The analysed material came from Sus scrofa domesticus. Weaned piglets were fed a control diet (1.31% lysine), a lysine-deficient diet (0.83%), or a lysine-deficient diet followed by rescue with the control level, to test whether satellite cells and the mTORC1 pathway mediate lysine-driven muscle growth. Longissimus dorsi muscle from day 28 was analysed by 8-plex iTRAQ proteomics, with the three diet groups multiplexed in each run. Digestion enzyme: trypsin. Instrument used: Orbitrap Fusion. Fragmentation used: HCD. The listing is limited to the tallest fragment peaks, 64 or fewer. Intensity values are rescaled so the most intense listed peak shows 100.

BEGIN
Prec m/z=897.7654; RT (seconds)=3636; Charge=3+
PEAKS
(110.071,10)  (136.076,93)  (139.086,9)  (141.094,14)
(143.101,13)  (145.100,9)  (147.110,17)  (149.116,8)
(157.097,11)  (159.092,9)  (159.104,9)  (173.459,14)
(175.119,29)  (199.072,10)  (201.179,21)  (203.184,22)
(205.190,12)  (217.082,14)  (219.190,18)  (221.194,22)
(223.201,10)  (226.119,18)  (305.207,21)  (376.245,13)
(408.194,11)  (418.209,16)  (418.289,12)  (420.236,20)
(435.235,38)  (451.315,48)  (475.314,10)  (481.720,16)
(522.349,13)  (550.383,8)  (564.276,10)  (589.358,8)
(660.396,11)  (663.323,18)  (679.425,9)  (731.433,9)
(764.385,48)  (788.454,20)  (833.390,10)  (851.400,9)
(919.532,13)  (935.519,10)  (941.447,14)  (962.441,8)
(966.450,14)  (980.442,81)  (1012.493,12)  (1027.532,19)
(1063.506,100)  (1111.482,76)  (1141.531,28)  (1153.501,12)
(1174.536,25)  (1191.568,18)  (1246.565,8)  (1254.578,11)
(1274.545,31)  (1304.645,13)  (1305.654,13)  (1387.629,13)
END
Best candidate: (+304.21)-N(+0.98)GGETSEMYLIQPSDSIEPYR
Probability: 99%
Modifications: an iTRAQ 8-plex tag on the N-terminus and deamidation on N1 | Chemical formula: C109[13C]7H179N28[15N]O42S | Error: +2.1 ppm | Share of listed intensity explained: 53% | Observed mass: 2690.274 Da
Fragment matches: 136.076 (immonium Y), 175.119 (y1), 199.072 (internal SE-18), 217.082 (internal SE), 226.119 (internal QP), 408.194 (internal MYL), 418.209 (y3-17), 420.236 (b1), 435.235 (y3), 564.276 (y4), 663.323 (b4), 833.390 (b6-18), 851.400 (b6), 962.441 (b7-18), 966.450 (y8), 980.442 (b7), 1063.506 (y9), 1111.482 (b8), 1174.536 (y10-17), 1191.568 (y10), 1274.545 (b9), 1304.645 (y11), 1305.654 (y11 iso1), 1387.629 (b10)